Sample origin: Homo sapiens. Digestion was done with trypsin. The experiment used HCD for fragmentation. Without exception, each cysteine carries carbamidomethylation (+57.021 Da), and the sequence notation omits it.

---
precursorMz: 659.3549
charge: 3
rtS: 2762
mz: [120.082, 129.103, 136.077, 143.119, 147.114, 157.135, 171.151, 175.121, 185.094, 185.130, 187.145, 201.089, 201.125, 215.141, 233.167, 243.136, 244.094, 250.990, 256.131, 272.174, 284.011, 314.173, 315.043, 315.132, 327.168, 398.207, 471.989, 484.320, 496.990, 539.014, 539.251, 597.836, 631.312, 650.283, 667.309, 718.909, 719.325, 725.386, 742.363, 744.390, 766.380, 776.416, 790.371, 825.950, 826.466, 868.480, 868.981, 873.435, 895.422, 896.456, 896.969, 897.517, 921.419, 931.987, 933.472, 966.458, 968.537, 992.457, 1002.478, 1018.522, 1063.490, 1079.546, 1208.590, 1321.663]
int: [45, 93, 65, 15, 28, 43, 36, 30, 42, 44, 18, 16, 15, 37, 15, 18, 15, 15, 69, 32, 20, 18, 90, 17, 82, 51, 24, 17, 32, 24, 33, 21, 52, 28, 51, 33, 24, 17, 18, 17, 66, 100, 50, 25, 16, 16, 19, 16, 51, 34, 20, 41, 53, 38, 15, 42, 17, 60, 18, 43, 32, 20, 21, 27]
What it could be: {"IAENVKLELAEVQDNYK": "99%"}
Mods: none; Formula: C87H142N22O30; Calculated mass: 1975.0262 Da; Precursor mass error: +8.4 ppm; Intensity explained: 36%; Backbone bonds with an ion: 13 of 16; From protein: Tax1-binding protein 1 (TAX1BP1, Q86VP1)
Fragment ions:
y1	147.114
y4	539.251
y5	667.309
y6	766.380
y7	895.422
y8	966.458
y9	1079.546
y10	1208.590
y11	1321.663
y12²⁺	725.386
y15²⁺	896.456
y16²⁺	931.987
b2	185.130
b3	314.173
b8	897.517
y1-H2O	129.103
y5-NH3	650.283
a2	157.135
internal AEN	315.132
internal KLEL	484.320
immonium Y	136.077